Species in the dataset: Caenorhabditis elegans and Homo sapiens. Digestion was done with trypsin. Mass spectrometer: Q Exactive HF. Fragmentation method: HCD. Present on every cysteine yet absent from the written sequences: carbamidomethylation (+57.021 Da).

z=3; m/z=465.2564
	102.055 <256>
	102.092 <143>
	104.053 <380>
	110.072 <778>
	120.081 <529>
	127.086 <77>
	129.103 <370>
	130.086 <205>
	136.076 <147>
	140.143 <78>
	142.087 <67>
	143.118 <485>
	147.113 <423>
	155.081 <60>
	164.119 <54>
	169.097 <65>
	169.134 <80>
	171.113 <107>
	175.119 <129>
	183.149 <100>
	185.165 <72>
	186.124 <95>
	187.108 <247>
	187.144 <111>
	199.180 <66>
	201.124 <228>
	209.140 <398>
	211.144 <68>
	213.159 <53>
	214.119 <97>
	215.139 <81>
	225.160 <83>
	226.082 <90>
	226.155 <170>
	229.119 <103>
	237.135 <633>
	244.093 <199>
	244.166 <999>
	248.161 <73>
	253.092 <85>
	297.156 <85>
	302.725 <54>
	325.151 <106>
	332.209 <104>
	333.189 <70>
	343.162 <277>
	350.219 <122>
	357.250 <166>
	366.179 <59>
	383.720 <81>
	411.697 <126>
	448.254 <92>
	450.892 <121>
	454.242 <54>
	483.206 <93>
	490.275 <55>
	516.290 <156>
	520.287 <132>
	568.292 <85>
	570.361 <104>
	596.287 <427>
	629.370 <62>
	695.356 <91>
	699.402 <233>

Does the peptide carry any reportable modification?
No reportable modification.

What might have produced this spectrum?
HVIDMVENVLPK (confidence 99%)

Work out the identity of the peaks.
102.055  E immonium
104.053  M immonium
110.072  H immonium
129.103  y1-18
130.086  y1-17
147.113  y1
183.149  int(LP-28)
185.165  int(VI-28)
186.124  int(NV-28)
201.124  int(ID-28)
209.140  a2
211.144  int(LP)
213.159  int(VI)
214.119  int(NV)
226.082  int(EN-18)
226.155  y2-18
229.119  int(ID)
237.135  b2
244.093  int(EN)
244.166  y2
325.151  int(VEN-18)
332.209  b3-18
343.162  int(VEN)
350.219  b3
357.250  y3
568.292  a5
570.361  y5
596.287  b5
695.356  b6
699.402  y6

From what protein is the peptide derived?
AAA+ ATPase domain-containing protein (ppgn-1, G5EDB6, Caenorhabditis elegans), residues 733 to 744.

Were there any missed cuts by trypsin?
No missed sites.

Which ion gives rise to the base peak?
The peak at m/z 244.166 comes from y2, that is, the last 2 residues (PK), charge 1+.

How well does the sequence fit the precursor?
We calculate m/z 465.2551, so the error is +2.8 ppm.